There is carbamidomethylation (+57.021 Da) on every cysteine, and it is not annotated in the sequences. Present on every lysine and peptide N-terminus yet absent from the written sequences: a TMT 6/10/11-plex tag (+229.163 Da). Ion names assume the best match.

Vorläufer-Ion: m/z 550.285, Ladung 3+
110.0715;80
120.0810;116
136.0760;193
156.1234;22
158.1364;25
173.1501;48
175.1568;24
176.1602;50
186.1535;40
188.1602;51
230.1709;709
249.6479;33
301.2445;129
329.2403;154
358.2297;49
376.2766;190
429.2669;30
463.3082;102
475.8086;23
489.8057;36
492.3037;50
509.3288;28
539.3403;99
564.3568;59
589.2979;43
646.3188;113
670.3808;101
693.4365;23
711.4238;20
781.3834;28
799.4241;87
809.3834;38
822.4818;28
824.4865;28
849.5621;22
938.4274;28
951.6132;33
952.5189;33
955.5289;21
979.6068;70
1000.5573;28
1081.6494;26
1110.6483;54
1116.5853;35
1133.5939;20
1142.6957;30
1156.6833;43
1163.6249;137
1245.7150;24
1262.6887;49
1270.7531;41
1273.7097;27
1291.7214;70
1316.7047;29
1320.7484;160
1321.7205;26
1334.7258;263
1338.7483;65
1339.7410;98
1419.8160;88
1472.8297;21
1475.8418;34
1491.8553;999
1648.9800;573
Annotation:
376.2766 → y1
463.3082 → y2
564.3568 → y3
711.4238 → y4
358.2297 → b1
429.2669 → b2
589.2979 → b3
646.3188 → b4
809.3834 → b5
938.4274 → b6
781.3834 → a5
120.0810 → immonium F
136.0760 → immonium Y
230.1709 → cleaved tag
ID: QACGYEFTSK - 0.99
Mods: only the fixed ones | Backbone bonds with an ion: 9 of 9 | From protein: Cullin-2 (CUL2, Q13617) | Residues: 463-472 | Protein's organism: Homo sapiens | Observed mass: 1647.833 Da | Order taken from the database: none

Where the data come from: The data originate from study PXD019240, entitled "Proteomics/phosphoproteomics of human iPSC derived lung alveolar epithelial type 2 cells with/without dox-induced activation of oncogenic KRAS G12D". Sample species: Homo sapiens. Experimental condition: strain: iPSC line with NKX2-1 GFP and SFTPC tdTomato reporters; material: iPSC-derived alveolar epithelial type 2 cells; genotype: doxycycline-inducible KRAS G12D in AAVS1; extract: whole proteome; tmt mix: doxycycline vs vehicle. Enzymatic digestion was performed using trypsin. Instrument = Q Exactive HF-X. The software merged each recognised isotope cluster into one peak at charge 1.